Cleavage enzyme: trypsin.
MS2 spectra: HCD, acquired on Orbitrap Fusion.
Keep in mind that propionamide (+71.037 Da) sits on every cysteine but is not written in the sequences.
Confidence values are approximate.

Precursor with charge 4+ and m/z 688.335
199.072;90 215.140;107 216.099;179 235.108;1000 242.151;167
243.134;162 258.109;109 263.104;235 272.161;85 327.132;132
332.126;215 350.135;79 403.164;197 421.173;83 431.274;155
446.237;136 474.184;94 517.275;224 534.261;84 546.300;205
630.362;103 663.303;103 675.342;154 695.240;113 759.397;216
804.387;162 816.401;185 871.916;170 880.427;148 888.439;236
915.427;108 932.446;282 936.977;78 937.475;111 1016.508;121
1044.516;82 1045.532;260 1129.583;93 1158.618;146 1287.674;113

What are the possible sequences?
DFSALESQLQDTQELLQEEN[Deamidated]RQK 98%

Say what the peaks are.
ion	m/z
y3	431.274
y4	546.300
y5	675.342
y6	804.387
y7	932.446
y8	1045.532
y9	1158.618
y10	1287.674
y13²⁺	816.401
y14²⁺	880.427
y15²⁺	936.977
y17²⁺	1044.516
b2	263.104
b3	350.135
b4	421.173
b5	534.261
b6	663.303
y7-NH3	915.427
y14-NH3²⁺	871.916
b3-H2O	332.126
b4-H2O	403.164
a2	235.108
int. LE-CO	215.140
int. SQ	216.099
int. QL	242.151
int. LE	243.134
int. QE	258.109
int. SAL	272.161
int. DTQE	474.184
y15²⁺ isotope	937.475

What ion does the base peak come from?
Peak m/z 235.108 -> a2: the first 2 residues (DF), charge 1+, minus CO.

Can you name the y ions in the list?
y3, y4, y5, y6, y7, y8, y9, y10, y13, y14, y15 and y17.

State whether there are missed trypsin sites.
After R21; 1 in total.

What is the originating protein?
Myosin-9 (MYH9, P35579), residues 1302 to 1324.